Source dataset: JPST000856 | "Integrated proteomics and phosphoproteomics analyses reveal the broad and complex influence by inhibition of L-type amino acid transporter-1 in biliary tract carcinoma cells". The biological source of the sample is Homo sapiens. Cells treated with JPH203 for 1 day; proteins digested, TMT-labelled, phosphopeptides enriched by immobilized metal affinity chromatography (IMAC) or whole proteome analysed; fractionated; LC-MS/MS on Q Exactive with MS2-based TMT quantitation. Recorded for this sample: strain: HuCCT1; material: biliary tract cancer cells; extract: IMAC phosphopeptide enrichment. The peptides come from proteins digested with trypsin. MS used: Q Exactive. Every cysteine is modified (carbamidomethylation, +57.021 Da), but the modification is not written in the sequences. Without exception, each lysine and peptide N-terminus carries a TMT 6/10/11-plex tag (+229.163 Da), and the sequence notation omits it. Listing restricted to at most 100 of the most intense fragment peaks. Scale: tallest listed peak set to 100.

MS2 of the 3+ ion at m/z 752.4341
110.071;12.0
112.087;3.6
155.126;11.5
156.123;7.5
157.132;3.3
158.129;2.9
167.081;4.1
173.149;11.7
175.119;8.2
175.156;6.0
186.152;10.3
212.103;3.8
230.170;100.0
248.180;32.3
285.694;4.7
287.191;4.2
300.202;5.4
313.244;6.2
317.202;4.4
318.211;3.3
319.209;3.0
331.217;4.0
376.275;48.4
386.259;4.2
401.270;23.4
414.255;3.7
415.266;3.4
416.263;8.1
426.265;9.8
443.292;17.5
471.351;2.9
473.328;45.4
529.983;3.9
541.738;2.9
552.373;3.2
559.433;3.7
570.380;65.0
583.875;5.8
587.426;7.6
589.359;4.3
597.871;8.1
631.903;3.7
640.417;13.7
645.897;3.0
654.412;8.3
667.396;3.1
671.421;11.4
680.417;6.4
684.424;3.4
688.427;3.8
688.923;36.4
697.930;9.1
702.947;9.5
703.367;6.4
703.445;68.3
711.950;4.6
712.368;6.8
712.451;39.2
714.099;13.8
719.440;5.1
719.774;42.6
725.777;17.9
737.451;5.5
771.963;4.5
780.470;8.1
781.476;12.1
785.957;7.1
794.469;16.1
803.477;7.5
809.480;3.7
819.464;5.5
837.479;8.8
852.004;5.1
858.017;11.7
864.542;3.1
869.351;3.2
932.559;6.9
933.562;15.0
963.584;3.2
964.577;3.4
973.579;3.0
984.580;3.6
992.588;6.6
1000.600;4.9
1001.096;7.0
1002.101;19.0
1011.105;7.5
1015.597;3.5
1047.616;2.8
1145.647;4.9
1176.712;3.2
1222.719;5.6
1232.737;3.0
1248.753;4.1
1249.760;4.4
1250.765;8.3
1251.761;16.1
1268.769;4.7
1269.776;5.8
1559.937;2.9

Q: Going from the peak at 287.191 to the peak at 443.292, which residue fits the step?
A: The spacing of 156.101 matches arginine (R), whose residue mass is 156.101.

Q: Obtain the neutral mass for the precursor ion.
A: Neutral mass = 3 × (m/z − 1.00728) = 2254.280 Da.

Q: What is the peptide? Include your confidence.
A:
1. GRPPAEKLS[Phospho]PNPPK - near certain

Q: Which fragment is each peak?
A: [(112.087, "R-NH3 immonium"), (230.170, "tag ion"), (285.694, "y(3)++"), (287.191, "b(1)"), (376.275, "y(1)"), (426.265, "b(2)-NH3"), (443.292, "b(2)"), (473.328, "y(2)"), (552.373, "y(3)-H2O"), (570.380, "y(3)"), (589.359, "b(7)-NH3++"), (597.871, "b(7)++"), (645.897, "b(8)-NH3++"), (654.412, "b(8)++"), (667.396, "y(4)-NH3"), (684.424, "y(4)"), (688.923, "b(9)-H3PO4++"), (719.774, "precursor-H3PO4+++"), (737.451, "b(10)-H3PO4++"), (781.476, "y(5)"), (794.469, "b(11)-H3PO4++"), (809.480, "a(6)"), (819.464, "b(6)-H2O"), (837.479, "b(6)"), (858.017, "y(12)-H3PO4++"), (963.584, "y(7)-H3PO4")]

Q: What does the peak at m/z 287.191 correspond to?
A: m/z 287.191, ion b(1), the first residue (G), charge 1+.